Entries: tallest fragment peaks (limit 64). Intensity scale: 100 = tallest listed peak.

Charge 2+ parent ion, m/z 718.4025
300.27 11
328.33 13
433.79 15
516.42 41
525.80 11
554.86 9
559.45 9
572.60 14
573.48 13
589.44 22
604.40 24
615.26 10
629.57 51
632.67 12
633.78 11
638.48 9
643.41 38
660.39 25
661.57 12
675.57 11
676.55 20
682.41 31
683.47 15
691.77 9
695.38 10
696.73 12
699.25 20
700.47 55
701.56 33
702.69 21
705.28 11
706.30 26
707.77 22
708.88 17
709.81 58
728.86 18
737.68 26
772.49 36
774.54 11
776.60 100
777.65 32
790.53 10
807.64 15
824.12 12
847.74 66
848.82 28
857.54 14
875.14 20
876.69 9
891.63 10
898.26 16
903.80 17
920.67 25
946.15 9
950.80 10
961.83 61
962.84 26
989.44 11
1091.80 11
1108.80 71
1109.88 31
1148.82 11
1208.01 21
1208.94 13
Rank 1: IDVFNAFIDLLR - firm, 99%
Chemical formula: C68H106N16O18
Theoretical neutral mass: 1434.7871 Da
Error: +2.3 ppm
From protein: Cullin-associated NEDD8-dissociated protein 1 (SELMODRAFT_142797, D8QSE9)
Neutral mass: 1434.790 Da
Residues the ladder does not order: I1-V3, D9-L10, L11-R12
Ion assignments: 300.27 -> a3 | 328.33 -> b3 | 516.42 -> y4 | 589.44 -> b5 | 629.57 -> y5 | 660.39 -> b6 | 661.57 -> b6 M+1 | 709.81 -> p-H2O++ | 776.60 -> y6 | 777.65 -> y6 M+1 | 790.53 -> b7-NH3 | 807.64 -> b7 | 847.74 -> y7 | 848.82 -> y7 M+1 | 920.67 -> b8 | 961.83 -> y8 | 962.84 -> y8 M+1 | 1091.80 -> y9-NH3 | 1108.80 -> y9 | 1109.88 -> y9 M+1 | 1148.82 -> b10

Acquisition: In terms of species, the sample is from Selaginella moellendorffii. Experimental condition: run type: fraction series; material: green tissue; extract: native protein extract, size exclusion chromatography; fraction: SEC fraction 05. Proteins were subjected to digestion with trypsin. The experiment used Orbitrap Fusion Lumos as its mass spectrometer. Fragments were measured at unit resolution, so match them within 0.5 m/z.